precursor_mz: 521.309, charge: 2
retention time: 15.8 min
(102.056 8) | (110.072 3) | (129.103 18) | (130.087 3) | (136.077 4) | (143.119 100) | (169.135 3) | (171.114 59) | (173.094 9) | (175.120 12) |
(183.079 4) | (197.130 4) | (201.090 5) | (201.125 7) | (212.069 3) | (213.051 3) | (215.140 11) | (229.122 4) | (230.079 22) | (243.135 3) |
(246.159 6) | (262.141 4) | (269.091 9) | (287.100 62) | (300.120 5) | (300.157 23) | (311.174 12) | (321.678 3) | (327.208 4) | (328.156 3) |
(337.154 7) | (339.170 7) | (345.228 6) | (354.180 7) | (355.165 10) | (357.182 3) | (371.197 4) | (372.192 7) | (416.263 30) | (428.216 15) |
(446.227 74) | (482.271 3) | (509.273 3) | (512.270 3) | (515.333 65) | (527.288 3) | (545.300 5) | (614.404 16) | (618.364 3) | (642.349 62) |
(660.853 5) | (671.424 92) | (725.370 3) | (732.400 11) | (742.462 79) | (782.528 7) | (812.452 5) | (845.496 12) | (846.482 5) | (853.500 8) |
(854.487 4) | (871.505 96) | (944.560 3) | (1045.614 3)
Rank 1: AVEAGVVAVAR (prob. 0.99)
Formula: C45H80N14O14
Calculated mass: 1040.5978 Da
Bonds covered: 9 of 10
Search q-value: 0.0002
Protein match: tRNA (guanine-N(1)-)-methyltransferase (trmD, A0A4P6HHH4)
Location: 25-35
Observed mass: 1040.603 Da
Order not shown by the fragments: A1-V2
Fragment matches:
| m/z | ion |
|---|---|
| 143.119 | a2 |
| 871.505 | y9 |
| 671.424 | y7 |
| 742.462 | y8 |
| 515.333 | y5 |
| 171.114 | b2 |
| 416.263 | y4 |
| 300.157 | b3 |
| 614.404 | y6 |
| 428.216 | b5 |
| 175.120 | y1 |
| 173.094 | internal EA-CO |
| 102.056 | imm E |
| 853.500 | y9-H2O |
| 201.125 | internal VE-CO |
| 246.159 | y2 |
| 345.228 | y3 |
| 201.090 | internal EA |
| 229.122 | internal VE |
| 854.487 | y9-NH3 |
| 371.197 | b4 |
| 183.079 | internal EA-H2O |
| 357.182 | internal VEAG |
| 527.288 | b6 |
| 509.273 | b6-H2O |

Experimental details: Sample conditions: material: cells; genotype: wild type; treatment: electron donor: ethanol; dose: 20 mM; medium: sulfate basal medium with cobalt and vitamin B12; time: mid-exponential phase. Digestion protease: trypsin. The mass spectrometer used was Orbitrap Exploris 480, with HCD as the fragmentation method.